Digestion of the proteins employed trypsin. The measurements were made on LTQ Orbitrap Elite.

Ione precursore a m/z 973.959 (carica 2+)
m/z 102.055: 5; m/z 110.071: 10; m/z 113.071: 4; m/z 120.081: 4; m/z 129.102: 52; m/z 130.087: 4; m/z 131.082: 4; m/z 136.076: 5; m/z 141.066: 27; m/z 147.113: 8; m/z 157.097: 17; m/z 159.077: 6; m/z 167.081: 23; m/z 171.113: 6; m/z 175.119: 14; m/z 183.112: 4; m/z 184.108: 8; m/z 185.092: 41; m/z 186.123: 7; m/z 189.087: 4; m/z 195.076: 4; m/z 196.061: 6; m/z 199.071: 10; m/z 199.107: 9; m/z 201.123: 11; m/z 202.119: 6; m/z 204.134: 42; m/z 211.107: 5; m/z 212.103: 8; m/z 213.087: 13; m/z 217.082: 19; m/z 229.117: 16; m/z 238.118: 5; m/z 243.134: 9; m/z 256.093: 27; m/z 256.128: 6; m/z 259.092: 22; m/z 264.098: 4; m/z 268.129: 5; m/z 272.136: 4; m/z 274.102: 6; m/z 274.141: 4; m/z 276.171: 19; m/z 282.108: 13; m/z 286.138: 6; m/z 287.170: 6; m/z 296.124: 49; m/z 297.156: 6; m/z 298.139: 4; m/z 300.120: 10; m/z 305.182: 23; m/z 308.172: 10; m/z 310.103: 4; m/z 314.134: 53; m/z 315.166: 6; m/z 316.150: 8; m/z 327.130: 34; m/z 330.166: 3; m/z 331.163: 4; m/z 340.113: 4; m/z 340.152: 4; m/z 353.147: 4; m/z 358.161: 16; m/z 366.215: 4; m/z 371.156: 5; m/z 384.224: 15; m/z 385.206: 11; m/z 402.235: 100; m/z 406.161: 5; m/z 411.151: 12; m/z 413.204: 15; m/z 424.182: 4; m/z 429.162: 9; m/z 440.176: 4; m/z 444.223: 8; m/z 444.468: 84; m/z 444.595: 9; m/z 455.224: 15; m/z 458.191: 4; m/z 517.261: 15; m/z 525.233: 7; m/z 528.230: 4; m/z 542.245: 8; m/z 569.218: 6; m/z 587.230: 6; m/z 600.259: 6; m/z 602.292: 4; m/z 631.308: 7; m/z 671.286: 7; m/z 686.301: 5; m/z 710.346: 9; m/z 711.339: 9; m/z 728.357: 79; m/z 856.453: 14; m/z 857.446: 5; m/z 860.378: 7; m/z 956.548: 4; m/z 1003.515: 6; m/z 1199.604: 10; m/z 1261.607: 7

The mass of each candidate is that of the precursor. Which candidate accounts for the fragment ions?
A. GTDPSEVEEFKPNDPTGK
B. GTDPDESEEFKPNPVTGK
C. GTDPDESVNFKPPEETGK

A, namely GTDPSEVEEFKPNDPTGK.

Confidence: 0.99
Fragment assignments: 102.055 imm(E); 120.081 imm(F); 129.102 y1-18; 130.087 y1-17; 131.082 a2; 141.066 b2-18; 147.113 y1; 159.077 b2; 186.123 y2-18; 204.134 y2; 238.118 int(PTG-18); 256.093 b3-18; 256.128 int(PTG); 274.102 b3; 282.108 int(DPS-18); 287.170 y3-18; 296.124 int(TDP-18); 298.139 int(SEV-18); 300.120 int(DPS); 305.182 y3; 314.134 int(TDP); 316.150 int(SEV); 327.130 int(PND); 340.152 int(EVE-18); 353.147 b4-18; 358.161 int(EVE); 371.156 b4; 384.224 y4-18; 385.206 y4-17; 402.235 y4; 406.161 int(EEF); 413.204 int(PSEV); 424.182 int(PNDP); 429.162 int(DPSE); 440.176 b5-18; 455.224 int(KPND); 458.191 b5; 517.261 y5; 525.233 int(PNDPT); 542.245 int(PSEVE); 569.218 b6-18; 587.230 b6; 631.308 y6; 671.286 int(PSEVEE); 686.301 b7; 710.346 y7-18; 728.357 y7; 856.453 y8; 1003.515 y9; 1261.607 y11